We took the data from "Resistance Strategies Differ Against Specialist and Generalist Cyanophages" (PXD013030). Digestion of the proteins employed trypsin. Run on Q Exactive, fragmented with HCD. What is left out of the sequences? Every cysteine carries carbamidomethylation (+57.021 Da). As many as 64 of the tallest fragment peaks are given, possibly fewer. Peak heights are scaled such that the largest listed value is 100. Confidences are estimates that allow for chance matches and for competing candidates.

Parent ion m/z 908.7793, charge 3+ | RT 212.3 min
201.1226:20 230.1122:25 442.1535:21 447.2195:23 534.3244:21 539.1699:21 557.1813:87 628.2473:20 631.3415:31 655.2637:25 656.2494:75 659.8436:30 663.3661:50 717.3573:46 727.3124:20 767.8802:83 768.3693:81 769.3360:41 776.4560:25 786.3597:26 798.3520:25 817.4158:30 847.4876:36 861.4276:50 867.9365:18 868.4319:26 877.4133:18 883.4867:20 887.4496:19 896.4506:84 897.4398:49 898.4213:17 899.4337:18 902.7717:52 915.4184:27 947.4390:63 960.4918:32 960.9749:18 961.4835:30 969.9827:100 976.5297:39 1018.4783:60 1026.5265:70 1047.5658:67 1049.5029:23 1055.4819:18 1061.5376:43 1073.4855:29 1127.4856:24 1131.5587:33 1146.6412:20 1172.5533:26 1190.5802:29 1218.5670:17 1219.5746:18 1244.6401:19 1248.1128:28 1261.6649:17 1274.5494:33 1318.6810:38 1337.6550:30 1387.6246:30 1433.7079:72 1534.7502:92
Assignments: y5 534.3244 | y6 +E 663.3661 | y7 +I 776.4560 | y8 +A 847.4876 | y9 +E 976.5297 | y10 +A 1047.5658 | y11 +V 1146.6412 | y12 +D 1261.6649 | y12++ 631.3415 | y13 +G 1318.6810 | y13++ 659.8436 | y14 +N[Deamidated] 1433.7079 | y14++ 717.3573 | y15 +T 1534.7502 | y15++ 767.8802 | y16++ +V 817.4158 | y17++ +T 867.9365 | y18++ +G 896.4506 | y19++ +F 969.9827 | y20++ +L 1026.5265 | y25++ 1248.1128 | b2 +QT 230.1122 | b8 786.3597 | b12 1190.5802 | y12-NH3 1244.6401 | y18-H2O++ 887.4496 | y19-H2O++ 960.9749 | b5-NH3 442.1535 | b6-NH3 557.1813 | b7-H2O 655.2637 | b7-NH3 656.2494 | b8-NH3 769.3360 | b9-H2O 915.4184 | b11-H2O 1073.4855 | b12-H2O 1172.5533 | prec-H2O+++ 902.7717 | TV internal 201.1226 | y17++ 13C 868.4319 | y19-H2O++ 13C 961.4835
Leading candidate: QTGGDDVLFGTVTN[Deamidated]GDVAEAIESATKK, probability 99%
Modified residues: deamidation on N14; Chemical formula: C115H186N30O46; Bonds covered: 17 of 26; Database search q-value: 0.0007; Observed mass: 2723.316 Da